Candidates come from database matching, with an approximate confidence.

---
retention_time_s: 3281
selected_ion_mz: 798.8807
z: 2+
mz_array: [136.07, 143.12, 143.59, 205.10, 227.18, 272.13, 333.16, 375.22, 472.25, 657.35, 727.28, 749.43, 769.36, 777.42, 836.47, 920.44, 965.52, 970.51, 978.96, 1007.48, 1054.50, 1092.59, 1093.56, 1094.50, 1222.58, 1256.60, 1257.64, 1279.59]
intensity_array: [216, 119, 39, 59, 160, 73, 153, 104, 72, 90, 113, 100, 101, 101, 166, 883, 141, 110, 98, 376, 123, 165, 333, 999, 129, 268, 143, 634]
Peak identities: 920.44 [y8]; 1007.48 [y9]; 1094.50 [y10]; 1222.58 [y11]; 1279.59 [y12]; 472.25 [y4-H2O]; 143.12 [a2]; 205.10 [int(FG)]
Match: GIFGQSSPFDADVEK (fairly confident)
Modified residues: none; Calculated monoisotopic mass: 1595.7468 Da; Bonds covered: 5 of 14; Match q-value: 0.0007; Source protein: Jak pathway signal transduction adaptor molecule (Stam, Q9XTL2); Protein positions: 2-16; Protein's organism: Drosophila melanogaster

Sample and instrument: Biological source: Drosophila melanogaster. Affinity purification coupled to mass spectrometry was used to identify proteins associated with four Polycomb Response Element DNA-binding factors (Combgap, Psq, Zeste and Adf1) in Drosophila. Nuclear extracts from S2 cells were immunoprecipitated with polyclonal antibodies against each factor or with non-immune rabbit IgG as a control, each in triplicate. Sample conditions: strain: S2 cells; material: nuclear extract; extract: immunoprecipitation eluate. Proteins were digested with trypsin. The instrument used was Orbitrap Fusion Lumos.